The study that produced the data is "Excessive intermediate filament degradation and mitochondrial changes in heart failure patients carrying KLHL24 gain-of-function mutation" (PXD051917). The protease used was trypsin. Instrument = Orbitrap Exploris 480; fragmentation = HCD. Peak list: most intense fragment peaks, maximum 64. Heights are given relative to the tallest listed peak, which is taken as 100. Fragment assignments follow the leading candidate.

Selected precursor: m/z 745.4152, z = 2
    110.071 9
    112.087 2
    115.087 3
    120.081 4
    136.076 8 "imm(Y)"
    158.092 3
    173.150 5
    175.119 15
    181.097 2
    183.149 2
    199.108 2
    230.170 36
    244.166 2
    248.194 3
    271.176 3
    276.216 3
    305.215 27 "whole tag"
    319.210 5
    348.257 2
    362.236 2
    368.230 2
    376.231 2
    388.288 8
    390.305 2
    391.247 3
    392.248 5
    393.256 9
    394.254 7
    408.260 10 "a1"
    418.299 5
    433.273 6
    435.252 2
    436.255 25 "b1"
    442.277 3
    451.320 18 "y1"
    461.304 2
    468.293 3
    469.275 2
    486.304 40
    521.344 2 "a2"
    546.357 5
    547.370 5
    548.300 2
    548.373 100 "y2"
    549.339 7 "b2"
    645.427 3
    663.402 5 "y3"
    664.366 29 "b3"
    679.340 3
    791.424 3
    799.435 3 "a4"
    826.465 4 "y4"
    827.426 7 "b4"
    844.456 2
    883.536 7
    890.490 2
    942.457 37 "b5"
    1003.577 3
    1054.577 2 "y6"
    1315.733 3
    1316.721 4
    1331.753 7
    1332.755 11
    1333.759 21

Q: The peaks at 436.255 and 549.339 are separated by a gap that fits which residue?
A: The step is 113.084; leucine or isoleucine (L/I) has residue mass 113.084 and matches it.

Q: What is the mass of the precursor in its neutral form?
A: First m/z − 1.00728, then × 2: 1488.816 Da.

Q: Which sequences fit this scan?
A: {"(tmtpro)-MLDYDPK(tmtpro)": "99%"}
Likely co-fragmented peptide: (tmtpro)-GALVGSVDPTLR [z=2] - y1 at 175.12 | b2 at 433.27 | y4 at 486.30 | b3 at 546.36 | b4 at 645.43 | y8 at 844.46 | b8 at 1003.58